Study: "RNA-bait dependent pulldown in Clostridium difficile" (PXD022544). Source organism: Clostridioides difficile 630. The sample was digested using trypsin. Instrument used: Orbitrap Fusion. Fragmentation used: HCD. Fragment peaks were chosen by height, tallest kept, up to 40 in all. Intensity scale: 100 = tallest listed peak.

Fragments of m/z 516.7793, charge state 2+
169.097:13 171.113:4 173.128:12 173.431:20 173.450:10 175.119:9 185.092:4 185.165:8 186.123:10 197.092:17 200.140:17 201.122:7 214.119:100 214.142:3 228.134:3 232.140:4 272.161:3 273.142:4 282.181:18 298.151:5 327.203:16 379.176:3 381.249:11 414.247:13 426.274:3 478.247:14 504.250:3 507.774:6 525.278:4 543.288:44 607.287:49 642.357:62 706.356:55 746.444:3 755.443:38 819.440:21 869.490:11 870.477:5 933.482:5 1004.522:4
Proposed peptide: VNIVEVM[+15.9949]GR
Est. probability: 99%
PTMs: oxidation on M7
Formula: C43H77N13O14S
Monoisotopic mass: 1031.5434 Da
Matched intensity: 78%
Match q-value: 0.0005
Protein match: ATP-dependent 6-phosphofructokinase (pfkA, Q180P4)
Position in protein: 163-171
Protein's organism: Clostridioides difficile
Precursor neutral mass: 1031.544 Da
Fragment assignments:
169.097 13 none
171.113 4 none
173.128 12 none
173.431 20 none
173.450 10 none
175.119 9 y1
185.092 4 none
185.165 8 none
186.123 10 a2
197.092 17 b2-NH3
200.140 17 int. NI-CO
201.122 7 none
214.119 100 b2
214.142 3 none
228.134 3 int. NI
232.140 4 y2
272.161 3 none
273.142 4 none
282.181 18 none
298.151 5 none
327.203 16 b3
379.176 3 y3
381.249 11 none
414.247 13 y4-CH4SO
426.274 3 b4
478.247 14 y4
504.250 3 none
507.774 6 p-H2O^2+
525.278 4 none
543.288 44 y5-CH4SO
607.287 49 y5
642.357 62 y6-CH4SO
706.356 55 y6
746.444 3 none
755.443 38 y7-CH4SO
819.440 21 y7
869.490 11 y8-CH4SO
870.477 5 none
933.482 5 y8
1004.522 4 none